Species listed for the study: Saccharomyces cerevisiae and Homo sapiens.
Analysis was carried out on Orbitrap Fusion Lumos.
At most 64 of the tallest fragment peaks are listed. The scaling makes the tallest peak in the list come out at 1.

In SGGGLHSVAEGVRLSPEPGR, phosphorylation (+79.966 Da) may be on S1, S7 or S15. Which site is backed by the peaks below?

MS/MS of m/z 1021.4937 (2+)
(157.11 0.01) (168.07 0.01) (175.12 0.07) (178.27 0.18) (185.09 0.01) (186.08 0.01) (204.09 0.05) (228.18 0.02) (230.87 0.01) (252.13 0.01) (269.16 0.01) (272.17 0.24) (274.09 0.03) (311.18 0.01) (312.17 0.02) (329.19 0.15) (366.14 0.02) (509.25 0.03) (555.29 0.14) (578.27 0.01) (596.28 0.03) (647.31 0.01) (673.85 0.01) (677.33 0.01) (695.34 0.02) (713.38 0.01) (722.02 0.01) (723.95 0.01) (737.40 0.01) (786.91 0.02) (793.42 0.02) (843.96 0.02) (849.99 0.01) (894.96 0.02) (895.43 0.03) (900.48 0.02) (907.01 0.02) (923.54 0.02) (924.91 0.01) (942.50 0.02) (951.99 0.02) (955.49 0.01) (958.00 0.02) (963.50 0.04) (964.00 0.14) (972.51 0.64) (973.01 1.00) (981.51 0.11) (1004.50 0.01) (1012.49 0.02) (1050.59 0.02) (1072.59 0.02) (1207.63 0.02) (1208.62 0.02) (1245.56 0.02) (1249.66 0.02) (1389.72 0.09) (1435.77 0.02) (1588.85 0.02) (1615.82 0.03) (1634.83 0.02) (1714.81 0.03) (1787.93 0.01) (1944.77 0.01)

Answer: S15 (SGGGLHSVAEGVRLS(+79.97)PEPGR). b(7) at 596.28 and b(10) at 895.43 can be matched with the modification on S15, but not with it on S7. Placement on S15 fits b(6) at 509.25, b(7) at 596.28 and b(10) at 895.43; placement on S1 does not.

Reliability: 99%
Ions assigned: y(1) (175.12), y(3) (329.19), y(5) (555.29), b(6) (509.25), b(7) (596.28), b(8) (695.34), b(10) (895.43), y(1)-H2O (157.11), y(3)-H2O (311.18), y(3)-NH3 (312.17), y(7)-H3PO4 (737.40), y(14)-H3PO4 (1435.77), y(15)-H3PO4^2 (786.91), y(18)-H3PO4^2 (900.48), b(7)-H2O (578.27), b(8)-H2O (677.33), b(15)-H3PO4 (1389.72), b(17)-H3PO4 (1615.82), parent-H3PO4^2 (972.51), parent-H2O^2 (1012.49), parent-H3PO4^2 M+1 (973.01)